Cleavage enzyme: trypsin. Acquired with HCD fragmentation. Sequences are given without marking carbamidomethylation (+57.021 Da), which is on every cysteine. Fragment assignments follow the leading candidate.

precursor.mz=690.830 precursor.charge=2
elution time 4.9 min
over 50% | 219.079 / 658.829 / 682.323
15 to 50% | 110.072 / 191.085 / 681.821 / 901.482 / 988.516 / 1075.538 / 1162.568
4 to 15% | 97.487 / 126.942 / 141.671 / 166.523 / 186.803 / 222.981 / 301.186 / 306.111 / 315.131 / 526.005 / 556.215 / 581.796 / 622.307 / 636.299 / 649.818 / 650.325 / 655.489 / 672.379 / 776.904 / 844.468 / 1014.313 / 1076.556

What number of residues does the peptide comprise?
The peptide is 14 residues long.

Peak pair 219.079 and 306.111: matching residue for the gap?
Gap: 87.032 | Match: serine (S) | Residue mass: 87.032

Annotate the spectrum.
301.186 = y_3 +PGK, 672.379 = y_6 +TNR, 844.468 = y_8 +TA, 901.482 = y_9 +G, 988.516 = y_10 +S, 1075.538 = y_11 +S, 1162.568 = y_12 +S, 581.796 = y_12^2, 219.079 = b_2 +M[+15.9949]A, 306.111 = b_3 +S, 191.085 = a_2, 658.829 = precursor-CH4SO^2, 681.821 = precursor-H2O^2, 682.323 = precursor-NH3^2

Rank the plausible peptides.
M[+15.9949]ASSSGTATNRPGK (secure, 99%)